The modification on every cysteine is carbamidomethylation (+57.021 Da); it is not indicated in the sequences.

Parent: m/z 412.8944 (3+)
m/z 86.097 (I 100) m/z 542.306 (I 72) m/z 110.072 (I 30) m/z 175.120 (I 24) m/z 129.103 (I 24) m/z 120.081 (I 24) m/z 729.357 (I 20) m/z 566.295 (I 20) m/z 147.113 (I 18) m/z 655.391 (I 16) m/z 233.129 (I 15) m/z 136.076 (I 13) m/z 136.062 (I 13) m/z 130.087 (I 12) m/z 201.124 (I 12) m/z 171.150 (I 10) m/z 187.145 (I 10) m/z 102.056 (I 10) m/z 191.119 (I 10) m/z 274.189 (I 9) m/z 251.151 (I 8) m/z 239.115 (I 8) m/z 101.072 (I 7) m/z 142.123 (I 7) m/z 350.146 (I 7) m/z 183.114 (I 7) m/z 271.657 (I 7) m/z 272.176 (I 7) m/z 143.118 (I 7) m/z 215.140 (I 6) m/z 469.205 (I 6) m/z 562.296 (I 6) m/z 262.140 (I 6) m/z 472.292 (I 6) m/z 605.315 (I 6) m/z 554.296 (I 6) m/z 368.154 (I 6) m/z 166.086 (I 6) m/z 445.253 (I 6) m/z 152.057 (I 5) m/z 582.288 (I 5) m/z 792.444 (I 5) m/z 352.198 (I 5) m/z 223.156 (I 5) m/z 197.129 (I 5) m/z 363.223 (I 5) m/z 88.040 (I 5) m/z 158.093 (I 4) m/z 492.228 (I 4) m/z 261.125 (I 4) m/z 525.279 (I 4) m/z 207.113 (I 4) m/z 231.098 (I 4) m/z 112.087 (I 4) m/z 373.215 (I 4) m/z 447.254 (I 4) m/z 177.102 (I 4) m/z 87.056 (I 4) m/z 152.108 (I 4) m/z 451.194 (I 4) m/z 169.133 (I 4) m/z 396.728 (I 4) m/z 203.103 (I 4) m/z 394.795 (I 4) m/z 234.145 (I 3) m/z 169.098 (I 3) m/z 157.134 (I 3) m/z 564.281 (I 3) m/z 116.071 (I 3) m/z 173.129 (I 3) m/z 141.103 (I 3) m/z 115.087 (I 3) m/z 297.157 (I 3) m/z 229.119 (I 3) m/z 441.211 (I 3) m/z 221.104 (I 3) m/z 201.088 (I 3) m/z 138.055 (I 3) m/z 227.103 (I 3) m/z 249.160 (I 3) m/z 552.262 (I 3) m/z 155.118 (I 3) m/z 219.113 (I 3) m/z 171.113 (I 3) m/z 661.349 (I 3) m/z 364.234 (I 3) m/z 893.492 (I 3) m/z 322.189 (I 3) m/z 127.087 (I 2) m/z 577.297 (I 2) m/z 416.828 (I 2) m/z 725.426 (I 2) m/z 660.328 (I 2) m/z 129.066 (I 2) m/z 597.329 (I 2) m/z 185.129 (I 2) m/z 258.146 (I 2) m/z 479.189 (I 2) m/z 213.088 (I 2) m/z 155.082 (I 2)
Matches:
1. LTETHLPAQAR (confidence 99%)
Modified residues: none; Formula: C53H89N17O17; Precursor mass error: -0.7 ppm; Backbone bonds with an ion: 8 of 10; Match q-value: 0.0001; Taxon: Homo sapiens; Observed mass: 1235.661 Da
Peak identities:
175.120	y1
445.253	y4
542.306	y5
271.657	y5^2+
655.391	y6
792.444	y7
396.728	y7^2+
893.492	y8
447.254	y8^2+
562.296	y10^2+
215.140	b2
582.288	b5
158.093	y1-17
525.279	y5-17
197.129	b2-18
564.281	b5-18
187.145	a2
554.296	a5
297.157	internal PAQ
352.198	internal THL
469.205	internal TETH
86.097	Imm-L/I
101.072	Imm-Q
102.056	Imm-E
110.072	Imm-H
112.087	Imm-R-17

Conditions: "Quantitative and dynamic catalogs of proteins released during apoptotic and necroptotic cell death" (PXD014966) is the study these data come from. Organism(s): Homo sapiens. Digest: trypsin. These are HCD spectra.